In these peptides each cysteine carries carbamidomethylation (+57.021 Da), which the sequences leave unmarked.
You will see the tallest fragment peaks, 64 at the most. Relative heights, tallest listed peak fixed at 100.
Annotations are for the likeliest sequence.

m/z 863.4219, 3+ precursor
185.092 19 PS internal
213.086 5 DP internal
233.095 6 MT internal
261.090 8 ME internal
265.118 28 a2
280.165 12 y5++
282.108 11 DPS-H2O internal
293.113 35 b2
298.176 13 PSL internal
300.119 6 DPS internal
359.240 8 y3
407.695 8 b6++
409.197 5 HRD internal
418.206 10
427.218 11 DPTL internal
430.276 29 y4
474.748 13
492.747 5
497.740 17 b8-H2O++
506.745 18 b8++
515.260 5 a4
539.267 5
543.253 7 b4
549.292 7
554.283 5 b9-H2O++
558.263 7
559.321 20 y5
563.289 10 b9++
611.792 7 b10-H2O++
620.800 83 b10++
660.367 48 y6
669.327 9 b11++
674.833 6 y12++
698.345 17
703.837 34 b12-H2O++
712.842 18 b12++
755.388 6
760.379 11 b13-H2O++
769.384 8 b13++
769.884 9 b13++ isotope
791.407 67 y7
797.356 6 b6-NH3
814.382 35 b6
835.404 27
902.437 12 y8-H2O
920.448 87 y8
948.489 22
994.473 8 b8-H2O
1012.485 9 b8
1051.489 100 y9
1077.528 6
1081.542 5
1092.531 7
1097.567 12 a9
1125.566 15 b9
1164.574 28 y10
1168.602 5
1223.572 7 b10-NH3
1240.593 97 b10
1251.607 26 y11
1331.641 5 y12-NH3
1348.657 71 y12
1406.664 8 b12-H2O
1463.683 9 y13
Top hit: YEIHRDPTLDPSLMEMTEAALR
ID confidence: almost certain
Modified residues: none
Elemental formula: C111H178N30O37S2
Calculated mass: 2587.2411 Da
Matched intensity: 89%
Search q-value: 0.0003
Measured neutral mass: 2587.244 Da

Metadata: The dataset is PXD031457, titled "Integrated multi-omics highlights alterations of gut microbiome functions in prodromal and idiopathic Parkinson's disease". Conditions of this sample: organism: human gut metagenome; material: feces. Proteins were cut into peptides with trypsin. The measurements were made on Q Exactive HF.